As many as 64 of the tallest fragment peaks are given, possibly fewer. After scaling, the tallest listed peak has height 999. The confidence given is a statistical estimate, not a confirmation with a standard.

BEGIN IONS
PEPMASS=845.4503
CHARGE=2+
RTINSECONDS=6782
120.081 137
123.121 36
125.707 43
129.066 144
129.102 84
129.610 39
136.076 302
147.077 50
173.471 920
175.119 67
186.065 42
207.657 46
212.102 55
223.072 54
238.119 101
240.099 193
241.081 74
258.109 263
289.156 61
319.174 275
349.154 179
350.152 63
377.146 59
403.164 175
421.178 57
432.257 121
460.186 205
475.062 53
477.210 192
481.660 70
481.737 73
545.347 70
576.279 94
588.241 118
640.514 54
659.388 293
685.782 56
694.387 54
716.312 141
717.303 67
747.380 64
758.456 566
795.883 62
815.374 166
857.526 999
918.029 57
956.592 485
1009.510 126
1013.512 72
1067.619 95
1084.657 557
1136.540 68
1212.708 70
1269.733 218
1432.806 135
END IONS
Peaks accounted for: y1 +R at 175.119; y3 +GS at 319.174; y4 +L at 432.257; y5 +L at 545.347; y6 +N at 659.388; y7 +V at 758.456; y8 +V at 857.526; y9 +V at 956.592; y10 +Q at 1084.657; y11 +Q at 1212.708; y12 +G at 1269.733; y13 +Y at 1432.806; b2 +EQ at 258.109; b3 +Y at 421.178; y10-NH3 at 1067.619; b2-H2O at 240.099; b2-NH3 at 241.081; b3-H2O at 403.164; b4-H2O at 460.186; b5-H2O at 588.241; b6-H2O at 716.312; b7-H2O at 815.374; b9-H2O at 1013.512; QYG internal at 349.154; QYGQ internal at 477.210; imm Y at 136.076
Peptide: EQYGQQVVVNLLGSR [firm, 99%]
Elemental formula: C73H120N22O24
Mass error: +0.9 ppm
Share of listed intensity explained: 68%
Residues the ladder does not order: E1-Q2, G13-S14

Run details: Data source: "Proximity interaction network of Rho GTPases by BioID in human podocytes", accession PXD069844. The sample was sourced from Homo sapiens. Sample conditions: material: immortalized podocytes, streptavidin pulldown; treatment: BioID bait Cdc42; genotype: wild type. The protein sample was treated with trypsin for digestion. Instrument: Orbitrap Fusion.